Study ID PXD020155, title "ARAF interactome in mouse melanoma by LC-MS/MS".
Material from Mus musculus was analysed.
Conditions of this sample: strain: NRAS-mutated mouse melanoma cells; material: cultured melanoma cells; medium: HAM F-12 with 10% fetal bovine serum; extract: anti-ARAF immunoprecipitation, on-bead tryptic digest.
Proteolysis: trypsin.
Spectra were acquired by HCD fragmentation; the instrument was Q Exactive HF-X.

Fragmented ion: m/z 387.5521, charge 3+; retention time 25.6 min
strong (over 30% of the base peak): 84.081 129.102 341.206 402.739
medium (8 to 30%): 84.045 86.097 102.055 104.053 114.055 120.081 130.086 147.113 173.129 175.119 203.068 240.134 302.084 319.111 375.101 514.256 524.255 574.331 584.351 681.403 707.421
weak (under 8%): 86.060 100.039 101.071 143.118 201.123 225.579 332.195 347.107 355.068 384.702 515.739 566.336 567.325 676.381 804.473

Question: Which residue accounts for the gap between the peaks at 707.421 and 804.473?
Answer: The observed gap, 97.052, agrees with the residue mass of proline (P), 97.053.

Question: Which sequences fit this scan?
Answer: (ac)-GEKPGTRVFK
How sure: confident

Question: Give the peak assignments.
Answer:
147.113 y1 +K
707.421 y6
804.473 y7 +P
402.739 y7++
100.039 b1 +(ac)-G
384.702 b7++
129.102 y1-H2O
130.086 y1-NH3
84.045 E-H2O immonium
84.081 K-NH3 immonium
102.055 E immonium
120.081 F immonium

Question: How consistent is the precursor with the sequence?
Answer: The m/z should be 387.5523 in theory, so the error is -0.4 ppm.

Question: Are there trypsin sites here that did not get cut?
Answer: It contains 1, located after R7.